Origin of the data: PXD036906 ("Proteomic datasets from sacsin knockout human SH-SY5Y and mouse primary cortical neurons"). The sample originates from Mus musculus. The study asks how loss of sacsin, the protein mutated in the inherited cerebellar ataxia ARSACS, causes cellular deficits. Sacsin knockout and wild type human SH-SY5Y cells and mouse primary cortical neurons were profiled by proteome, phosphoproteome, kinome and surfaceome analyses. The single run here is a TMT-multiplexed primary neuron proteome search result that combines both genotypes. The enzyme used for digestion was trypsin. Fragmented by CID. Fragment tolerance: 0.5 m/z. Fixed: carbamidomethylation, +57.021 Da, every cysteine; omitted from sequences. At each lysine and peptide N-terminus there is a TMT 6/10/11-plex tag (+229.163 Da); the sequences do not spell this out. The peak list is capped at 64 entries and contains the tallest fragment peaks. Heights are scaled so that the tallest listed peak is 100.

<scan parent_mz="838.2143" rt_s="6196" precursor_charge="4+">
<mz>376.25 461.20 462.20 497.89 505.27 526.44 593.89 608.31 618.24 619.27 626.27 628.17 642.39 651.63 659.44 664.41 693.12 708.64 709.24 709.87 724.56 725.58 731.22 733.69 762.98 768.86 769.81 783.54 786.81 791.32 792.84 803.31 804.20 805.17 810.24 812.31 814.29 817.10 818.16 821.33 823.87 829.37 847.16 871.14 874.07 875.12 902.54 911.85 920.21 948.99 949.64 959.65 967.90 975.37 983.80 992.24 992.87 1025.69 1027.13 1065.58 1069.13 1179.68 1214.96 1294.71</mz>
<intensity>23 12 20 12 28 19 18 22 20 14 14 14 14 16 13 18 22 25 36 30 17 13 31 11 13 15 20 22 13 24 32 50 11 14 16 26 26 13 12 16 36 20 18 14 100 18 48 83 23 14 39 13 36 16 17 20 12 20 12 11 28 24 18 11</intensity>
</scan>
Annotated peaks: [(376.25, "y1"), (505.27, "y2"), (618.24, "y3"), (731.22, "y4"), (967.90, "y14++"), (626.27, "b4"), (462.20, "b6++"), (497.89, "b7++"), (526.44, "b8++"), (709.24, "b11++"), (920.21, "b15++"), (792.84, "b19+++"), (874.07, "b21+++"), (911.85, "b22+++"), (949.64, "b23+++"), (608.31, "b4-H2O or b9++")]
Sequence: LAVIHCAGYSDPILVHTLWQDIIEK [99%]
Theoretical neutral mass: 3348.8310 Da
Mass error: -0.9 ppm
Cleavages seen: 11 of 24
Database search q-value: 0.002
Taxon: Mus musculus
Observed mass: 3348.828 Da